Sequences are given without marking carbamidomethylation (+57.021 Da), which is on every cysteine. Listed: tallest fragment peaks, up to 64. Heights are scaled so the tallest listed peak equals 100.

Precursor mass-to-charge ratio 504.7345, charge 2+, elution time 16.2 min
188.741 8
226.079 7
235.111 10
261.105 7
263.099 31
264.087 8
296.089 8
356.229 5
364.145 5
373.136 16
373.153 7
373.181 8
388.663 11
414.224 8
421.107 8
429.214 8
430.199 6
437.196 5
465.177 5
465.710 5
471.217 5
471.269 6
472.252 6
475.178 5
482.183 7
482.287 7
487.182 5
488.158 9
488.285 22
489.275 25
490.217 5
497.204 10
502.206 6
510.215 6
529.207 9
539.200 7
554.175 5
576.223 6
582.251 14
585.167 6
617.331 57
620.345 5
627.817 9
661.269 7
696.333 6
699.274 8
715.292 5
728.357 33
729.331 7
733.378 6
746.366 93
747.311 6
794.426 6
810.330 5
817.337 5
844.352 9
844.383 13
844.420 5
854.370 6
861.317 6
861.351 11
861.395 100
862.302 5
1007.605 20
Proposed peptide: FDEENNLK (confidence 99%)
Monoisotopic mass: 1007.4560 Da
Share of listed intensity explained: 53%
Bonds covered: 4 of 7
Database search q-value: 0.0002
Species: Caulobacter vibrioides
Measured neutral mass: 1007.454 Da
Fragment assignments: a2 at 235.11, b2 at 263.10, y3-H2O at 356.23, a3 at 364.15, internal EEN at 373.14, internal ENNL at 471.22, internal EENN at 487.18, y4 at 488.29, y5 at 617.33, y6-H2O at 728.36, y6-NH3 at 729.33, y6 at 746.37, b7-H2O at 844.35, y7-NH3 at 844.38, y7 at 861.40

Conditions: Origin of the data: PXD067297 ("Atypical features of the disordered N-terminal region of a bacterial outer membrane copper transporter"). The sample under study is from Caulobacter vibrioides NA1000. Sample conditions: strain: NA1000; medium: PYE. Proteins were digested with trypsin. The peptides were measured on timsTOF Pro.